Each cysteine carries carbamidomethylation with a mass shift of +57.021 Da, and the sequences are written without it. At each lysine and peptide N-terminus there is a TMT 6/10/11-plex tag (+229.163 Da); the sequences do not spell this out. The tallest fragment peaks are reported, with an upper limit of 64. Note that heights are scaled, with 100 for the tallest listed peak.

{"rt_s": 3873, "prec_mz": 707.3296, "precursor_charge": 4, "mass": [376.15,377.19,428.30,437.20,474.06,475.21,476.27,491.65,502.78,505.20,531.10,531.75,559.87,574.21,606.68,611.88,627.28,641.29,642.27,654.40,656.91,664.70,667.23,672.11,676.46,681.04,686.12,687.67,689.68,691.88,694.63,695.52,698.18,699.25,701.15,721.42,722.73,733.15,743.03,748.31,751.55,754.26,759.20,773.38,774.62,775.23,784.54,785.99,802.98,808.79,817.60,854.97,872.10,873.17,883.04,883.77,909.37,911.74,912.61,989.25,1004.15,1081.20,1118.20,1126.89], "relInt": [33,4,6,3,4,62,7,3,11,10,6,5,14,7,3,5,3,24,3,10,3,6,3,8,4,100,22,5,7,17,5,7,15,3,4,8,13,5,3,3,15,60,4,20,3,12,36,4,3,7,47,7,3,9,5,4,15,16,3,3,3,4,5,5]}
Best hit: TTPQSEMGGYYCNVCDCVVK (99%)
Modifications: only the fixed ones
Intensity explained: 35%
Bonds covered: 9 of 19
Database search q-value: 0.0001
From protein: Zinc finger matrin-type protein 2 (Zmat2, Q9CPW7)
Residues: 71-90
Taxon: Mus musculus
Neutral mass: 2825.289 Da
Order not fixed by the main ion series: T1-E6, C12-V14, C15-C17
Matched peaks: y1 376.15 | y2 475.21 | y3 574.21 | y6^2 505.20 | y9^2 691.88 | y10^2 773.38 | y11^2 854.97 | y13^2 911.74 | b6 873.17 | b7^2 502.78 | b9^2 559.87 | b10^2 641.29 | b11^2 722.73 | b14^2 909.37 | y1 iso1 377.19 | y2 iso1 476.27

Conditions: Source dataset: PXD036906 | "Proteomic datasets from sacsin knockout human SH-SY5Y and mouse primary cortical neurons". Sample from Mus musculus. For digestion, trypsin was used. Fragmentation method: CID. Fragment m/z values are accurate only to about 0.5.